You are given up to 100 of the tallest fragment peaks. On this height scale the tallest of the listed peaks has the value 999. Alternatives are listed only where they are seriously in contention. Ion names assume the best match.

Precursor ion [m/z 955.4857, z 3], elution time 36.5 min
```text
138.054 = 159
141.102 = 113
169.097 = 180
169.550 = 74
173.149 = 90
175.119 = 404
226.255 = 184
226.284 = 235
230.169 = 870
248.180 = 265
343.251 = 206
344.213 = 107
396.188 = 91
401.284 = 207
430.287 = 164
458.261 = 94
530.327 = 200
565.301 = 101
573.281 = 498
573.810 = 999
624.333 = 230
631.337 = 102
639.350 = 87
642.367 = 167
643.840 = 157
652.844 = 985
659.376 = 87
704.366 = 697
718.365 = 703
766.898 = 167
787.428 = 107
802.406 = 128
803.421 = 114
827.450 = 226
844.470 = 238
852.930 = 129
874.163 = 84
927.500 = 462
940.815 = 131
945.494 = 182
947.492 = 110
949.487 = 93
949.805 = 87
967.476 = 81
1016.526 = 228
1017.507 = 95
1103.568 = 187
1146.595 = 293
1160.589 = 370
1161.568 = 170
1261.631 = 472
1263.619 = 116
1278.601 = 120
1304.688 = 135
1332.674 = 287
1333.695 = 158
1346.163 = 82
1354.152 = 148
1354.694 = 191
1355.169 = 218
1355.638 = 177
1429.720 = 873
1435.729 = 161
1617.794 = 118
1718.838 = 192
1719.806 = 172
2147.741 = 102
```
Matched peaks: y1 at 175.12, y3 at 401.28, y4 at 530.33, y5 at 659.38, y6 at 787.43, y8 at 945.49, y9 at 1016.53, y10 at 1103.57, y11 at 1160.59, y12 at 1261.63, y13 at 1332.67, y14 at 1429.72, y16 at 1617.79, y17 at 1718.84, b1 at 344.21, b2 at 458.26, b3 at 573.28, b6 at 1146.60, b6 2+ at 573.81, b7 2+ at 624.33, b8 at 1304.69, b8 2+ at 652.84, b9 at 1435.73, b9 2+ at 718.37, b10 2+ at 766.90, b11 2+ at 802.41, b12 2+ at 852.93, y8-H2O at 927.50, b6-NH3 2+ at 565.30, b8-H2O 2+ at 643.84, parent-H2O 3+ at 949.49, parent-NH3 3+ at 949.81, PA-CO internal at 141.10, PA internal at 169.10, cleaved tag at 230.17
Best hit: (+229.16)-NNDK(+229.16)TDTGMPATGSAGTQEELLR
Match confidence: almost certain, 99%
Runners-up: none
Mods: a TMT 6/10/11-plex tag on the N-terminus and a TMT 6/10/11-plex tag on K4; Calculated mass: 2863.4387 Da; Explained intensity: 67%; Bonds covered: 18 of 22; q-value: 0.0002; Protein: [F-actin]-monooxygenase MICAL1 (MICAL1, Q8TDZ2); Protein positions: 494-516; Taxon: Homo sapiens; Order taken from the database: K4-D6, G16-T17

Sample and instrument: This sample is of Homo sapiens origin. Enzymatic digestion was performed using trypsin. Spectra from Orbitrap Fusion, fragmentation method HCD.